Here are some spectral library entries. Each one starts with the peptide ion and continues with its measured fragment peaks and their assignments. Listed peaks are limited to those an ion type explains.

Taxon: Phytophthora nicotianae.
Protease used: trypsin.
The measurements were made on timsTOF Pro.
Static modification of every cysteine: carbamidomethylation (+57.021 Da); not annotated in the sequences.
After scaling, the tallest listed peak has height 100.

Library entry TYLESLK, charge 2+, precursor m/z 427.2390
237.1250	9	a2
260.1990	1	y2
312.1550	3	internal LES-H2O
330.1670	7	internal LES
347.2310	14	y3
378.2060	2	b3
458.2650	8	y4-H2O
476.2730	20	y4
589.3570	100	y5
752.4210	47	y6
Estimated probability: 99%

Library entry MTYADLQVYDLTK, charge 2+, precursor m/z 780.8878
378.1500	25	b3-H2O
396.1620	16	b3
467.1940	21	b4
476.2660	21	y4
582.2330	14	b5
639.3370	60	y5
664.8430	21	y11++
677.3000	26	b6-H2O
695.3050	21	b6
738.4060	59	y6
866.4620	76	y7
922.4360	31	b8
979.5330	100	y8
1094.5780	37	y9
1148.5790	14	y10-NH3
1165.6230	31	y10
1328.6750	13	y11
1429.7430	33	y12
1430.7460	36	y12 isotope
Estimated probability: 99%

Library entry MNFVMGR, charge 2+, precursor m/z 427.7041
229.0650	2	b2-NH3
246.0940	3	b2
262.1210	3	internal NF
363.1840	28	y3
393.1590	4	b3
445.2300	4	y4-NH3
462.2530	40	y4
609.3240	87	y5
623.2630	1	b5
706.3350	30	y6-NH3
723.3660	100	y6
Estimated probability: 99%